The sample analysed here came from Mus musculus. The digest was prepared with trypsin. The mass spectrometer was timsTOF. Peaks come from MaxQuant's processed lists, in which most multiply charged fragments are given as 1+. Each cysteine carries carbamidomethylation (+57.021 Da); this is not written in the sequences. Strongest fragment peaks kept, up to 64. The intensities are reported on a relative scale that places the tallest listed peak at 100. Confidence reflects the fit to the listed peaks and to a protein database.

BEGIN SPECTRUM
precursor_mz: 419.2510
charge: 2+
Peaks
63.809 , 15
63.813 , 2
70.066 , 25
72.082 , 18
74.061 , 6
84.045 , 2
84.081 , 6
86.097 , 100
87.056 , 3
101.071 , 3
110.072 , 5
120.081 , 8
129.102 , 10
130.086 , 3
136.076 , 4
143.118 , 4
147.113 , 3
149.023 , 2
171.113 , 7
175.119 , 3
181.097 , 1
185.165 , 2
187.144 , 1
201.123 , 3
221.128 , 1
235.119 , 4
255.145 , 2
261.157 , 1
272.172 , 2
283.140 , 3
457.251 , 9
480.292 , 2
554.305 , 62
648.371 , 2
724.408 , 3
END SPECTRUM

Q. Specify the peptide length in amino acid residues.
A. The peptide is 8 residues long.

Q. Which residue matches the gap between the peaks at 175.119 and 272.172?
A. Gap: 97.053 | Match: proline (P) | Residue mass: 97.053

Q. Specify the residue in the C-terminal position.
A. R = arginine.

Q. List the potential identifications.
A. LGLPGQPR - 0.99

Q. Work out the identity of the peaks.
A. imm(L/I) (86.097); y5 (554.305); imm(P) (70.066); y4 (457.251); b2 (171.113); a2 (143.118); imm(Q) (101.071); int(PGQ) (283.140); y7 (724.408); y1 (175.119); y2 (272.172); imm(Q-NH3) (84.045); y2-NH3 (255.145)

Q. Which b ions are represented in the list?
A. b2.